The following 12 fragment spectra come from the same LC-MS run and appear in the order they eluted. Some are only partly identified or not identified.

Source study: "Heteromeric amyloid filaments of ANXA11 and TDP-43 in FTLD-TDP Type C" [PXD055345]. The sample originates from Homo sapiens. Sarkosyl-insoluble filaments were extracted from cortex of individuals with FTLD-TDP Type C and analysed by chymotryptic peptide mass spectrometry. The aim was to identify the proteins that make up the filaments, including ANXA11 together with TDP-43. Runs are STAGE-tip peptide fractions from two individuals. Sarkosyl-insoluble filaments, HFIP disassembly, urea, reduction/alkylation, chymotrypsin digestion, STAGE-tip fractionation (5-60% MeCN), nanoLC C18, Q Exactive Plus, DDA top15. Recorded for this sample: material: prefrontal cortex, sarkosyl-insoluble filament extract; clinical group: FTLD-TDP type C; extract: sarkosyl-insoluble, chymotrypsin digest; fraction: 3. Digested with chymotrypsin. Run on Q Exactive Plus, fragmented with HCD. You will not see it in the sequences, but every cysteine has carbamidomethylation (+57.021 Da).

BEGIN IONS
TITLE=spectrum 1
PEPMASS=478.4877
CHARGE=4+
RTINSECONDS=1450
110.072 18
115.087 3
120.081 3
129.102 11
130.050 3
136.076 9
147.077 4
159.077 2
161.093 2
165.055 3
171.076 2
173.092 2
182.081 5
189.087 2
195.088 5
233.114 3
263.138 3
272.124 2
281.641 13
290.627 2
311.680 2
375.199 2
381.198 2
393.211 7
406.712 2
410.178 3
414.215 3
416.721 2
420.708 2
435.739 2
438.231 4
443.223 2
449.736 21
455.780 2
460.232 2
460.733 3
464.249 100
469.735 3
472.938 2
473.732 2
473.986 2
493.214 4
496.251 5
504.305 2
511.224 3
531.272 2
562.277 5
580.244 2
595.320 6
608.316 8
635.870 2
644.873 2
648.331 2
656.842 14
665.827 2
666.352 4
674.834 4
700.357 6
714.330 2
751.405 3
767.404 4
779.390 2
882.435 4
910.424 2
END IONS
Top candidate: HGGTGTSPPRLATDSRHY with an M+1 precursor
Match confidence: confident
Protein's organism: Homo sapiens
Fragment assignments:
ion	m/z
y1	182.08
y4	562.28
y4++	281.64
y10++	608.32
y11++	656.84
y11+++	438.23
y12++	700.36
y14++	779.39
b2	195.09
b5	410.18
b6	511.22
b14++	674.83
y11-NH3++	648.33
b6-H2O	493.21
b7-H2O	580.24
b7-H2O++	290.63
b14-H2O++	665.83
parent-H2O++++	473.73
int. SRH	381.20
imm(H)	110.07
imm(Y)	136.08
parent-H2O++++ M+1	473.99

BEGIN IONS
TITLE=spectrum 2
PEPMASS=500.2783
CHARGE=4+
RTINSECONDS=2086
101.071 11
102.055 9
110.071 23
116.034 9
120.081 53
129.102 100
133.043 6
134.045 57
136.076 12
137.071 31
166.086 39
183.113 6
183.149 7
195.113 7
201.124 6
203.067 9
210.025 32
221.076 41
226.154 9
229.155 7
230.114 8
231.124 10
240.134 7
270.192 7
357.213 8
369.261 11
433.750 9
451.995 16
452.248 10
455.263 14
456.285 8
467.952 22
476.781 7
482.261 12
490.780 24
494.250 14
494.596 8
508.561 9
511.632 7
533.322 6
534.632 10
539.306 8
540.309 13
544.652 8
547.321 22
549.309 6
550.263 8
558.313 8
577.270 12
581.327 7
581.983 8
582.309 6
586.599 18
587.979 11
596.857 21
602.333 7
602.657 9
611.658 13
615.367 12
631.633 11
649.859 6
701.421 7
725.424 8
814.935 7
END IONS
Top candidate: KVEKVTSHAIVKEVTQSD
Match confidence: fairly confident
Precursor mass error: +2.4 ppm
Protein's organism: Homo sapiens
Fragment assignments:
ion	m/z
y1	134.05
y2	221.08
b3	357.21
b8++	455.26
b9++	490.78
b10++	547.32
b11++	596.86
b13++	725.42
y1-H2O	116.03
y2-H2O	203.07
int. VEKV	456.29
imm(Q)	101.07
imm(E)	102.06
imm(H)	110.07

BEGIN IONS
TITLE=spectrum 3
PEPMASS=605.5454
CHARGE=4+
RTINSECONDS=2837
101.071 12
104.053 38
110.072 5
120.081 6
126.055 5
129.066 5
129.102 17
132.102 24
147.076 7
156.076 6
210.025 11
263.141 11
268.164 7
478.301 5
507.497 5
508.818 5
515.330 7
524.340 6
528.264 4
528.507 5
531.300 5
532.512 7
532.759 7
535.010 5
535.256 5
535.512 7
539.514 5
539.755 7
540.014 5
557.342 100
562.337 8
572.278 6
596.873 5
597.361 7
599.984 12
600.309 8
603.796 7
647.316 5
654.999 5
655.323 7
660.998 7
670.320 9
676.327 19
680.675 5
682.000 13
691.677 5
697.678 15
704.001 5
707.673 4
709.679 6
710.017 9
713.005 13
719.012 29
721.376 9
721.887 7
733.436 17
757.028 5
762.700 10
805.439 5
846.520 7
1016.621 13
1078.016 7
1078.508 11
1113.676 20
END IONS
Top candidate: SSSKRMNTGEKTTM[Oxidation]RDLSQML with an M+2 precursor
Match confidence: leaning
Fragment assignments:
ion	m/z
y1	132.10
y2	263.14
b10	1078.51
b10++	539.76
b11++	603.80
b17+++	647.32
b18+++	676.33
b19++	1078.02
b19+++	719.01
b20+++	762.70
a2	147.08
imm(Q)	101.07
imm(M)	104.05

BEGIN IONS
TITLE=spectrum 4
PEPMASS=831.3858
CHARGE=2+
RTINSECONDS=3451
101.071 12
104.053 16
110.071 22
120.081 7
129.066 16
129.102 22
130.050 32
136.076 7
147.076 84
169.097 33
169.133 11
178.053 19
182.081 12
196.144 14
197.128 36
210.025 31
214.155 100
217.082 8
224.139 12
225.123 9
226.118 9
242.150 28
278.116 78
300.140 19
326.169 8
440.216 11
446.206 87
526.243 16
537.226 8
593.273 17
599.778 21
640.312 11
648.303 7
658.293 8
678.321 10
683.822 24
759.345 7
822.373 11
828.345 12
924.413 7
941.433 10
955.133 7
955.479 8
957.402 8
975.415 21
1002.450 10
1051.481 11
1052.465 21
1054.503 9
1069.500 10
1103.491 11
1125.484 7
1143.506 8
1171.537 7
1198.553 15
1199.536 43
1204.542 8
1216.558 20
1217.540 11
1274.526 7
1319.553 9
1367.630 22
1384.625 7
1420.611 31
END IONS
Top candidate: QITDTTGSHQFPAMQ
Match confidence: confident
Precursor mass error: +3.3 ppm
Fragment assignments:
ion	m/z
y1	147.08
y2	278.12
y4	446.21
y5	593.27
y9	1002.45
y10	1103.49
y11	1204.54
y12	1319.55
y13	1420.61
b2	242.15
b9	941.43
b10	1069.50
b11	1216.56
y1-H2O	129.07
y1-NH3	130.05
b2-H2O	224.14
b2-NH3	225.12
b3-NH3	326.17
b4-H2O	440.22
b9-NH3	924.41
b10-H2O	1051.48
b10-NH3	1052.47
b10-H2O++	526.24
b11-H2O	1198.55
b11-NH3	1199.54
b11-H2O++	599.78
b12-H2O++	648.30
b13-NH3	1367.63
b13-H2O++	683.82
a1	101.07
a2	214.16
parent-H2O++	822.37
int. PA	169.10
int. TD	217.08
int. PAM	300.14
imm(M)	104.05
imm(H)	110.07
imm(F)	120.08

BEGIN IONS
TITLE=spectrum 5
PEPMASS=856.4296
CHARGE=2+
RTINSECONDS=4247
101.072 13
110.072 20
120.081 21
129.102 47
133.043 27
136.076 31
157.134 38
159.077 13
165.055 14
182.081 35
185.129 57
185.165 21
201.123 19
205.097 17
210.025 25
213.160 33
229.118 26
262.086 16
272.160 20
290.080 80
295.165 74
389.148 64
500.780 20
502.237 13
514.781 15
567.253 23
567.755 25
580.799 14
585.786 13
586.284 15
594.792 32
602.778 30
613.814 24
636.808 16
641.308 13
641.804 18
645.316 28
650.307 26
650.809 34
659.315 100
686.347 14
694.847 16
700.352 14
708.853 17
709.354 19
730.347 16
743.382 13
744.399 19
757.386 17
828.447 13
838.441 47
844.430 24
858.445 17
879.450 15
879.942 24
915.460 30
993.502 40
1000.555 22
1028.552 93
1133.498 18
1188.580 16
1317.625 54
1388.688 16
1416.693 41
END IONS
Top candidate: LASSTQRNGICEVLY with an M+1 precursor
Match confidence: confident
Protein's organism: Homo sapiens
Fragment assignments:
ion	m/z
y1	182.08
y2	295.17
b2	185.13
b3	272.16
b7	744.40
b8	858.45
b9	915.46
b10	1028.55
b10++	514.78
b11	1188.58
b11++	594.79
b12	1317.63
b12++	659.32
b13	1416.69
b13++	708.85
b11-H2O++	585.79
b11-NH3++	586.28
b12-H2O++	650.31
b12-NH3++	650.81
a2	157.13
a10	1000.56
a13	1388.69
int. AS	159.08
int. VL-CO	185.17
int. EV-CO	201.12
int. VL	213.16
int. EV	229.12
int. CE-CO	262.09
int. CE	290.08
int. CEV	389.15
int. ICEV	502.24
imm(Q)	101.07
imm(C(cam))	133.04
imm(Y)	136.08
b13++ M+1	709.35

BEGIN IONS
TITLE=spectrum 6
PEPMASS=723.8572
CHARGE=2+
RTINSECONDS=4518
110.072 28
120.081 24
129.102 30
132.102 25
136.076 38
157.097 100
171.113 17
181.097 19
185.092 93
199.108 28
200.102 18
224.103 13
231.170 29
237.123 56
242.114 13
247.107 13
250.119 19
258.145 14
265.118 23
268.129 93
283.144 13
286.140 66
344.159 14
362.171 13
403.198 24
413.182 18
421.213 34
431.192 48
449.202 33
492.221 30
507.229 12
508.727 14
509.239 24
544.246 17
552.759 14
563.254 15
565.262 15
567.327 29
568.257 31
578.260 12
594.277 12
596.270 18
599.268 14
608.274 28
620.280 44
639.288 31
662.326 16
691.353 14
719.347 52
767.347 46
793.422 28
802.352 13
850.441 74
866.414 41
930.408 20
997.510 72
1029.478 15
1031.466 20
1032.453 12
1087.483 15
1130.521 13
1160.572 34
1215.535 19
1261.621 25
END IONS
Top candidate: SPTYFGPEHAQVL with an M+1 precursor
Match confidence: confident
Protein's organism: Homo sapiens
Fragment assignments:
ion	m/z
y1	132.10
y2	231.17
y5	567.33
y7	793.42
y8	850.44
y9	997.51
y10	1160.57
y11	1261.62
b2	185.09
b3	286.14
b4	449.20
b5	596.27
b9++	508.73
b10	1087.48
b10++	544.25
b11	1215.54
b11++	608.27
b3-H2O	268.13
b4-H2O	431.19
b5-H2O	578.26
b11-H2O++	599.27
a2	157.10
a3	258.15
int. PT-CO	171.11
int. PT-H2O	181.10
int. PT	199.11
int. AQ	200.10
int. TY-CO	237.12
int. TY-H2O	247.11
int. TY	265.12
int. PTY-H2O	344.16
int. PTY	362.17
int. PTYF	509.24
int. PEHAQ	563.25
int. PEHAQV	662.33
imm(H)	110.07
imm(F)	120.08
imm(Y)	136.08

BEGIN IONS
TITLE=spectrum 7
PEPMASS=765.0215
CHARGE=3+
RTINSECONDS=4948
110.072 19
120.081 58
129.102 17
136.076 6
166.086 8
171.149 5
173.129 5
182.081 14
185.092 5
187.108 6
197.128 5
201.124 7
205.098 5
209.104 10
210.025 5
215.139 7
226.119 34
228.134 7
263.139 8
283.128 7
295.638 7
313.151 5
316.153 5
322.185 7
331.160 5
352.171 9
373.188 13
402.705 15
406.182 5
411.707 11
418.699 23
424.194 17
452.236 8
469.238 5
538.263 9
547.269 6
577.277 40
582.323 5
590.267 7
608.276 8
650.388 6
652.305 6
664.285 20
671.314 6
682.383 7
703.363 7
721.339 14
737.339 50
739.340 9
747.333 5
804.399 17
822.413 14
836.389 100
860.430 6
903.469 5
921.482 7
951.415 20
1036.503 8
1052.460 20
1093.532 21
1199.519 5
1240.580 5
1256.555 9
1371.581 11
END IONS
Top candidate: HASQPSLTVDGFTDPSNSERF with an M+1 precursor
Match confidence: confident
Protein's organism: Homo sapiens
Fragment assignments:
ion	m/z
y1	166.09
y2	322.19
y3++	226.12
y4	538.26
y5	652.31
y6	739.34
y7	836.39
y7++	418.70
y8	951.42
y9	1052.46
y10	1199.52
y11	1256.56
y12	1371.58
b2	209.10
b4	424.19
b6	608.28
b8	822.41
b8++	411.71
b9	921.48
b10	1036.50
b11	1093.53
b11++	547.27
b12	1240.58
b13++	671.31
y6-H2O	721.34
b4-H2O	406.18
b6-H2O	590.27
b6-H2O++	295.64
b7-H2O	703.36
b8-H2O	804.40
b8-H2O++	402.71
b9-H2O	903.47
b9-H2O++	452.24
int. SL-CO	173.13
int. PS	185.09
int. LT-H2O	197.13
int. SL	201.12
int. GF	205.10
int. LT	215.14
int. SQP	313.15
int. TVD	316.15
imm(H)	110.07
imm(F)	120.08

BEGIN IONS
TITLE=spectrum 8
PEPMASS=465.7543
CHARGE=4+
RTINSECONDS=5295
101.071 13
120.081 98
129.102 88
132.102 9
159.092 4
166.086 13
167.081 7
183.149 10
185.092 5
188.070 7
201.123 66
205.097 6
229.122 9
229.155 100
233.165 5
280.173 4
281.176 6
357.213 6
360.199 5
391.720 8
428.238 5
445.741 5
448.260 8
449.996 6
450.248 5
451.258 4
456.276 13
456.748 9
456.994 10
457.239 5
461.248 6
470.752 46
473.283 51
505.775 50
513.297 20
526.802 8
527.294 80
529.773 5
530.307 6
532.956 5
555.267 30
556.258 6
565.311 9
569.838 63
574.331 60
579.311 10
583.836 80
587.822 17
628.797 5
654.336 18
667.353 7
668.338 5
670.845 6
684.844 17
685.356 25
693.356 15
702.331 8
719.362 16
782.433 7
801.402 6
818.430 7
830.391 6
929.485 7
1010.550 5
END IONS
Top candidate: DLKVPRWDFQTGRQL with an M+1 precursor
Match confidence: confident
Protein's organism: Homo sapiens
Fragment assignments:
ion	m/z
y1	132.10
y4	473.28
y5	574.33
b2	229.12
b3	357.21
b7++	448.26
b8	1010.55
b8++	505.78
b9++	579.31
y11-H2O++	693.36
a2	201.12
parent-NH3++++	461.25
int. PRWD	555.27
int. PRWDF	702.33
int. PRWDFQ	830.39
imm(Q)	101.07
imm(F)	120.08
imm(W)	159.09

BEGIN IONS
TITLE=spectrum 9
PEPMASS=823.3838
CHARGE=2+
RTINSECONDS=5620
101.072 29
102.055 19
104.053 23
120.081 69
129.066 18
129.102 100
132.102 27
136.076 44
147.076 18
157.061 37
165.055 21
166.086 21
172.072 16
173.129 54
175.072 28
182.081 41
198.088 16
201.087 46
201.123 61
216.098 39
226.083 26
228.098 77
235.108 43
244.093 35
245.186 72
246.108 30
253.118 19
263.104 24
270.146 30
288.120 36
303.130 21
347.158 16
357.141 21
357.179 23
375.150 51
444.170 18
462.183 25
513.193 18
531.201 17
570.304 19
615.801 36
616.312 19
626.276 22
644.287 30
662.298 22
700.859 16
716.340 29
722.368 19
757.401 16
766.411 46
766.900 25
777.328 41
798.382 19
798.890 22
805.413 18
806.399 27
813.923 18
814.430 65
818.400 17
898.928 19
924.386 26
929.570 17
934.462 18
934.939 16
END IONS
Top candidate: SSAESSLDFSQSSSLL with an M+1 precursor
Match confidence: confident
Protein's organism: Homo sapiens
Fragment assignments:
ion	m/z
y1	132.10
y2	245.19
b2	175.07
b3	246.11
b4	375.15
b5	462.18
b7	662.30
b8	777.33
b9	924.39
b2-H2O	157.06
b3-H2O	228.10
b4-H2O	357.14
b5-H2O	444.17
b6-H2O	531.20
b7-H2O	644.29
a2	147.08
a4	347.16
int. SAE	288.12
int. SQS	303.13
imm(Q)	101.07
imm(E)	102.06
imm(F)	120.08

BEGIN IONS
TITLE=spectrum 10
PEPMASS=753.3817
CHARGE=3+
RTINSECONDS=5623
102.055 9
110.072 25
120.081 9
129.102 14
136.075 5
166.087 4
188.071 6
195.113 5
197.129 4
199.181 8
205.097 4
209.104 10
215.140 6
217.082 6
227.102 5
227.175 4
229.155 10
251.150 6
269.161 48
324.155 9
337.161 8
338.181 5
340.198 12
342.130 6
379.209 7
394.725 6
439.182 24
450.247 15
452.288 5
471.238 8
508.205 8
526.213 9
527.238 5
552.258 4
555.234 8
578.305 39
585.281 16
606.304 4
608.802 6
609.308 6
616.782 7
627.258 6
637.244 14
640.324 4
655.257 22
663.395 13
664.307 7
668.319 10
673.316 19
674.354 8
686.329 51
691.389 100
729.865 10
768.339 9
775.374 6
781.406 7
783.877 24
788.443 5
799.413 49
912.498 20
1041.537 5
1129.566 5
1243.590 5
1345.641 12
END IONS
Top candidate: IQHAQIPPEDSEIITNMAHL with an M+1 precursor
Match confidence: confident
Protein's organism: Homo sapiens
Fragment assignments:
ion	m/z
y2	269.16
y3	340.20
y4	471.24
y5	585.28
y6	686.33
y7	799.41
y8	912.50
y9	1041.54
y11	1243.59
y14++	783.88
b3	379.21
b4	450.25
b5	578.31
b6	691.39
b7	788.44
b7++	394.73
b10	1129.57
b11++	608.80
b12	1345.64
b13++	729.87
y2-H2O	251.15
y6-H2O	668.32
y7-H2O	781.41
a6	663.40
int. PP	195.11
int. IT-H2O	197.13
int. II-CO	199.18
int. HA	209.10
int. IT	215.14
int. SE	217.08
int. PE	227.10
int. II	227.18
int. PPE	324.16
int. QHA	337.16
int. PED	342.13
int. PPED	439.18
int. PPEDS	526.21
int. PPEDSE	655.26
imm(E)	102.06
imm(H)	110.07
b11++ M+1	609.31

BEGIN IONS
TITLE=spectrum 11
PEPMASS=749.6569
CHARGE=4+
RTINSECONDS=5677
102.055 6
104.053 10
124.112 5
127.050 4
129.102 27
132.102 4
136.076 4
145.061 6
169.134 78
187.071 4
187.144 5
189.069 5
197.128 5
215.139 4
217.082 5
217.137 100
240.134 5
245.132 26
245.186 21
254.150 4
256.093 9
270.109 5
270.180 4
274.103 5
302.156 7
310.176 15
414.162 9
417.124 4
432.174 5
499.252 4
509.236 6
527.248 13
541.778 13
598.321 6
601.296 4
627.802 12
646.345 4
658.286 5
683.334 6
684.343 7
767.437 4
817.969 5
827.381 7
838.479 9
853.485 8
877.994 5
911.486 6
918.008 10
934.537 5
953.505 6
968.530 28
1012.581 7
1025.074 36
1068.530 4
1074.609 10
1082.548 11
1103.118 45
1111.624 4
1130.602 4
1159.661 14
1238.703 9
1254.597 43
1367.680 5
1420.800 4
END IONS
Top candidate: IMGSEGTLGVITEATIKIRPVPEYQKY with an M+2 precursor
Match confidence: confident
Protein's organism: Homo sapiens
Fragment assignments:
ion	m/z
y2	310.18
y4	601.30
y11	1420.80
y12++	767.44
y13++	817.97
y14++	853.49
y15++	918.01
y16++	968.53
y17++	1025.07
y18++	1074.61
y19++	1103.12
y20++	1159.66
y22++	1238.70
b2	245.13
b3	302.16
b7-H2O	658.29
a2	217.14
int. GS-H2O	127.05
int. GS	145.06
int. PV-CO	169.13
int. EG	187.07
int. TL-CO	187.14
int. MG	189.07
int. PV	197.13
int. TL	215.14
int. SE	217.08
int. GSE-H2O	256.09
int. LGV	270.18
int. GSE	274.10
imm(E)	102.06
imm(M)	104.05
imm(Y)	136.08

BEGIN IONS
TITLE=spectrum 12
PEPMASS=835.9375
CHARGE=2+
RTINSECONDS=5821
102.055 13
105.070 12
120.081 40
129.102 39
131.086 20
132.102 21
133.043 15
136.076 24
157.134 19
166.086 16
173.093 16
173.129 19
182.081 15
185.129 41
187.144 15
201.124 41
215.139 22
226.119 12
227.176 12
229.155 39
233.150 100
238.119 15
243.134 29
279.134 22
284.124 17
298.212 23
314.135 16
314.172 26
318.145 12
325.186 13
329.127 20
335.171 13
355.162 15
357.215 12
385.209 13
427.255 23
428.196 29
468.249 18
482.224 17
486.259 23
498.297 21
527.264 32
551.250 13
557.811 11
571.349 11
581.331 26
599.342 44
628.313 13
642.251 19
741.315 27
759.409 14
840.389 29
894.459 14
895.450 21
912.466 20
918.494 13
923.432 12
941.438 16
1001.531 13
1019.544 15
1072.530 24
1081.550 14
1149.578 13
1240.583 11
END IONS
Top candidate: ALLEATPDTPACVVTL
Match confidence: confident
Precursor mass error: +0.5 ppm
Protein's organism: Homo sapiens
Fragment assignments:
ion	m/z
y1	132.10
y2	233.15
y7	759.41
y10	1072.53
b2	185.13
b3	298.21
b4	427.26
b5	498.30
b6	599.34
b9	912.47
b12	1240.58
y2-H2O	215.14
b6-H2O	581.33
b9-H2O	894.46
a2	157.13
a6	571.35
int. TPD	314.14
int. LEA	314.17
int. PAC	329.13
int. PACV	428.20
int. PDTPA	482.22
int. PACVV	527.26
int. PACVVT	628.31
int. PDTPAC	642.25
imm(E)	102.06
imm(C(cam))	133.04